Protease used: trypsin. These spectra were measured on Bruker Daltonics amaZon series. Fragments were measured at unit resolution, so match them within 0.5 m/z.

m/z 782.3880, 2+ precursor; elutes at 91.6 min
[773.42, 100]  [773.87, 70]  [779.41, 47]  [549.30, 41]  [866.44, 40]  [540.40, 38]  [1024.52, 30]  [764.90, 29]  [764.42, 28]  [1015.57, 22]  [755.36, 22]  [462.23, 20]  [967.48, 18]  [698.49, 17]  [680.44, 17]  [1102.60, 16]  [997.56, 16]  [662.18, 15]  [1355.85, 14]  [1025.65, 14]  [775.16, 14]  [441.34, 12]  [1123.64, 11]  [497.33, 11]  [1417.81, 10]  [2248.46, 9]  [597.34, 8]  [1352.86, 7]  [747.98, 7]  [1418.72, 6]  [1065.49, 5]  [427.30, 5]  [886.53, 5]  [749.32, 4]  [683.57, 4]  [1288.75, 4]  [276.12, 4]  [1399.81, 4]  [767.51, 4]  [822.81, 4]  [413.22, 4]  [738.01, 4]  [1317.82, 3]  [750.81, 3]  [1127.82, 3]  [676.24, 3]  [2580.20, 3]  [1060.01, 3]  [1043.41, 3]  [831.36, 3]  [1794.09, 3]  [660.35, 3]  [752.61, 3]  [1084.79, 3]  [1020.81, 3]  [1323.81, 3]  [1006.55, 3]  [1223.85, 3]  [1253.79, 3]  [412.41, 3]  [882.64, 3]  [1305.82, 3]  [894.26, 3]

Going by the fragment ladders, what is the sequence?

The uncharged mass of the precursor at m/z 782.3880 (2+) is 1562.761 Da.

The y ions, taken from the C-terminus, build up from water plus a proton (19.018):
y2 276.12: +257.10 = a gap that could be A + W, or C(+57.02) + P, or E + K/Q, or R + T
y3 462.23: +186.11 = W
y4 549.30: +87.07 = S
y6 779.41: +230.11 = a gap that could be D + D, or E + T, or M + V
y7 866.44: +87.03 = S
y8 967.48: +101.04 = T
y9 1024.52: +57.04 = G
y10 1123.64: +99.12 = V
Between the last y ion and the whole peptide (MH+): 440.13 = an unread stretch

With a proton (1.007) as the starting point, the b ladder from the N-terminus reads:
b ion 441.34: +440.33 = an unread stretch
b ion 540.40: +99.06 = V
b ion 597.34: +56.94 = G
b ion 698.49: +101.15 = T
b ion 886.53: +188.04 = a gap that could be G + M, or S + T
b ion 1015.57: +129.04 = E
b ion 1102.60: +87.03 = S
b ion 1288.75: +186.15 = W
b ion 1417.81: +129.06 = E
Remaining mass between the last b ion and MH+ - H2O: 127.95 = K/Q

Given the precursor mass, the b ion at 886.53 and the y ion at 779.41 break bonds that are 101.16 apart: T

From these steps alone: [440.33]VGTSTESWE(K/Q).

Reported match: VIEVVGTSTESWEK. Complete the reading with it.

The gap of 440.33 is VIEV, calculated 440.263.
The whole peptide comes to 1562.783 Da, against 1562.761 measured.

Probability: 0.99
Annotation: {"276.12": "y2", "413.22": "a4", "441.34": "b4", "462.23": "y3", "540.40": "b5", "549.30": "y4", "597.34": "b6", "660.35": "y5-H2O", "676.24": "y12²⁺", "680.44": "b7-H2O", "698.49": "b7", "767.51": "b8-H2O", "773.42": "prec-H2O²⁺", "779.41": "y6", "866.44": "y7", "886.53": "b9", "967.48": "y8", "997.56": "b10-H2O", "1006.55": "y9-H2O", "1015.57": "b10", "1024.52": "y9", "1025.65": "y9 13C", "1102.60": "b11", "1123.64": "y10", "1288.75": "b12", "1399.81": "b13-H2O", "1417.81": "b13", "1418.72": "b13 13C"}